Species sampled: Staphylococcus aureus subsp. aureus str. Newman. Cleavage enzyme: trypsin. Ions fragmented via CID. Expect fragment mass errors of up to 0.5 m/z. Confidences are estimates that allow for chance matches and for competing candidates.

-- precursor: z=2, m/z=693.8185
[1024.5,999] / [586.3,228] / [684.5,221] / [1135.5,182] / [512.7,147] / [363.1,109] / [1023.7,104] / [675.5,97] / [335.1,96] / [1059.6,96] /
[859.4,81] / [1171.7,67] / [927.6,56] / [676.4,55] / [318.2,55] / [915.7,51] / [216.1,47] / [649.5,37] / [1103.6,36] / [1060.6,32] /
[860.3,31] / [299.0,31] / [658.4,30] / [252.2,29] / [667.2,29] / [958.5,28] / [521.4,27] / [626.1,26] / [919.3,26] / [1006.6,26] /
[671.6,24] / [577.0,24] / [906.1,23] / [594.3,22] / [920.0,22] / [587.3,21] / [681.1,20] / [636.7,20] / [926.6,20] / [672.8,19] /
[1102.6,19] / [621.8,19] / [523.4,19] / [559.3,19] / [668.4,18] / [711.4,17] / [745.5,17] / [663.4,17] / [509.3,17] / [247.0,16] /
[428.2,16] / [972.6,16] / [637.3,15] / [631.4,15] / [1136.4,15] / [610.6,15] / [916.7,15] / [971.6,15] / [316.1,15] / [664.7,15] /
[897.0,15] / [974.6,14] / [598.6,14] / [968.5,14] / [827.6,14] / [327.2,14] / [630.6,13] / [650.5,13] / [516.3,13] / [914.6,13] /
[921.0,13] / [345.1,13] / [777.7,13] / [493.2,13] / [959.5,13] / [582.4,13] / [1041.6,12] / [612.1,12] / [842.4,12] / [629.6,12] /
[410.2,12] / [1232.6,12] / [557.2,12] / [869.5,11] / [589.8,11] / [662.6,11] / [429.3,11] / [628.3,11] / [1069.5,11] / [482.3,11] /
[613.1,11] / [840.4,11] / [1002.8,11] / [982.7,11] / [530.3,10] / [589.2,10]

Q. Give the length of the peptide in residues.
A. Residues: 12.

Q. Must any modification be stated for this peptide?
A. Yes, list a heavy SILAC label on K12.

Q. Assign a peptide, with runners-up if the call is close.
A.
1. SGAFPSEEYTYK(+8), confident

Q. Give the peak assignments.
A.
| m/z | ion |
|---|---|
| 318.2 | y2 |
| 927.6 | y7 |
| 1024.5 | y8 |
| 512.7 | y8(2+) |
| 1171.7 | y9 |
| 586.3 | y9(2+) |
| 216.1 | b3 |
| 363.1 | b4 |
| 1006.6 | y8-18 |
| 658.4 | b7-18 |
| 335.1 | a4 |
| 684.5 | prec-18(2+) |

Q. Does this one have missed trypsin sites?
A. Zero missed sites.

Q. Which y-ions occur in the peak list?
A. y2, y7, y8 and y9.

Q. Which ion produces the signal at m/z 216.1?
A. The ion observed at m/z 216.1 is b3. It represents the first 3 residues (SGA), charge 1+.